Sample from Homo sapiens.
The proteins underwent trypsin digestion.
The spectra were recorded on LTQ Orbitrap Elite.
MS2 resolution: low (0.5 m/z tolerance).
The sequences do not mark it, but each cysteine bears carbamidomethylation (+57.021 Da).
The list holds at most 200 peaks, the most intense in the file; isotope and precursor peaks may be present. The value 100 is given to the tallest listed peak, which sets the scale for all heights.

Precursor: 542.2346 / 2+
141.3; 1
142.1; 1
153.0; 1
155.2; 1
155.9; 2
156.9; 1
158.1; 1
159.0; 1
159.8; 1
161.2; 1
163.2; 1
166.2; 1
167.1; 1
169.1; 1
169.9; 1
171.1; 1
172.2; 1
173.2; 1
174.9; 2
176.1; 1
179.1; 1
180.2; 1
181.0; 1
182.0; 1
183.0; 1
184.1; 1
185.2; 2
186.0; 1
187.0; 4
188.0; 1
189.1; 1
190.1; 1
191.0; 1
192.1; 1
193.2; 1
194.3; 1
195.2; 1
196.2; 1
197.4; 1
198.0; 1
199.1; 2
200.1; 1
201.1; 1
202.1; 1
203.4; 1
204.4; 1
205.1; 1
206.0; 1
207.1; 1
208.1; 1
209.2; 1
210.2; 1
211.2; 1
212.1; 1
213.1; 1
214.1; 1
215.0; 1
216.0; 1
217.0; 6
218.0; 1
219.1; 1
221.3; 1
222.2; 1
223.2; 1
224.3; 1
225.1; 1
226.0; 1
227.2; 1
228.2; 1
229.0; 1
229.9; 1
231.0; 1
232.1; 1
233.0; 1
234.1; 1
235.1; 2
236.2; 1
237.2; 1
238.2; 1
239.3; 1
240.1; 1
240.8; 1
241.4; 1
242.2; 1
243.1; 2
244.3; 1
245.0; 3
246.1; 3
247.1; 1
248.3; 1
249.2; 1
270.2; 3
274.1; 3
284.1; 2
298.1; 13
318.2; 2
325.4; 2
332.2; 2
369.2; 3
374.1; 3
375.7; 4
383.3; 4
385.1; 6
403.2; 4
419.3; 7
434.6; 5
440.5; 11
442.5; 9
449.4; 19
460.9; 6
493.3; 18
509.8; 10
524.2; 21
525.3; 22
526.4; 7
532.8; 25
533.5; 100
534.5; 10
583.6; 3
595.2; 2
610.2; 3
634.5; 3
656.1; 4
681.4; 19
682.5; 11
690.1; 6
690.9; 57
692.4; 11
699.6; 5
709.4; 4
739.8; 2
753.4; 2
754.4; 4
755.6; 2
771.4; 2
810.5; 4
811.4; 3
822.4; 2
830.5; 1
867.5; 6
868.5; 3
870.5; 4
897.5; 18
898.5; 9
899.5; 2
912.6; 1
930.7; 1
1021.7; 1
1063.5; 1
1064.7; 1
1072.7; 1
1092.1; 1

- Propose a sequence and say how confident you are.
    GESEFDSFR(+10.01) | 99%

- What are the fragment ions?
  332.2 is y2; 419.3 is y3; 681.4 is y5; 810.5 is y6; 897.5 is y7; 449.4 is y7++; 187.0 is b2; 274.1 is b3; 403.2 is b4; 440.5 is y7-H2O++; 385.1 is b4-H2O; 533.5 is prec-H2O++; 898.5 is y7 isotope

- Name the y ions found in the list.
  y2, y3, y5, y6 and y7.

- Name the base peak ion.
  m/z 533.5 is identified as prec-H2O++, representing the whole peptide after loss of water.